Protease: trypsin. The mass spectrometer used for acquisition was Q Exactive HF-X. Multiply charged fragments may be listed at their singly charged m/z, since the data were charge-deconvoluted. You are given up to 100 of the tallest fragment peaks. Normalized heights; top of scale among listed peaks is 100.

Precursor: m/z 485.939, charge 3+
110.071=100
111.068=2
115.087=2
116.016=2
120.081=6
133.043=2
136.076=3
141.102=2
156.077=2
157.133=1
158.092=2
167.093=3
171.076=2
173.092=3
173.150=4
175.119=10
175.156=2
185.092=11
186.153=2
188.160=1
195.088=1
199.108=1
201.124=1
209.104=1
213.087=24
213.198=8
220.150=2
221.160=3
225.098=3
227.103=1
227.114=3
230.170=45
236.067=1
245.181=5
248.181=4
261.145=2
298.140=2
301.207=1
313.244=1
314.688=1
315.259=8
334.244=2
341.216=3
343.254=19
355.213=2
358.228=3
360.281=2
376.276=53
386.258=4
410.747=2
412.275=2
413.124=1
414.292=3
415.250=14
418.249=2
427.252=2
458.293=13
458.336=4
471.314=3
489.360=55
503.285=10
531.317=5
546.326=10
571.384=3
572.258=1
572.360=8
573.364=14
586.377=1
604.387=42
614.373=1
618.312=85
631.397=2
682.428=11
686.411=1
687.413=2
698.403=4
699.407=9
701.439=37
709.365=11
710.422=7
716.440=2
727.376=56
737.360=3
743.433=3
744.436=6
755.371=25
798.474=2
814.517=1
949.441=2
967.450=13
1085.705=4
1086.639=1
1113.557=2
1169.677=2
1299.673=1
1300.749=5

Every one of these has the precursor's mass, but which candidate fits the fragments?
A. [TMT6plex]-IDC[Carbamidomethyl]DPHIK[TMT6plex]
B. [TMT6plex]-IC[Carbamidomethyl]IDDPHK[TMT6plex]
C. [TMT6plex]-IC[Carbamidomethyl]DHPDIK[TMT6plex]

Pick C, [TMT6plex]-IC[Carbamidomethyl]DHPDIK[TMT6plex]. Matched b and y ions per candidate: 7 for A, 4 for B and 11 for C.

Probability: 0.99
Peak assignments: immonium H (110.07); immonium C(cam) (133.04); internal PD-CO (185.09); internal PD (213.09); whole tag (230.17); y2++ (245.18); a1 (315.26); b1 (343.25); y1 (376.28); y5-H2O++ (410.75); internal C[Carbamidomethyl]DH (413.12); y2 (489.36); b2 (503.29); y3-H2O (586.38); y3 (604.39); b3 (618.31); y4 (701.44); a4 (727.38); b4-H2O (737.36); b4 (755.37); b6-H2O (949.44); b6 (967.45); y7 (1113.56)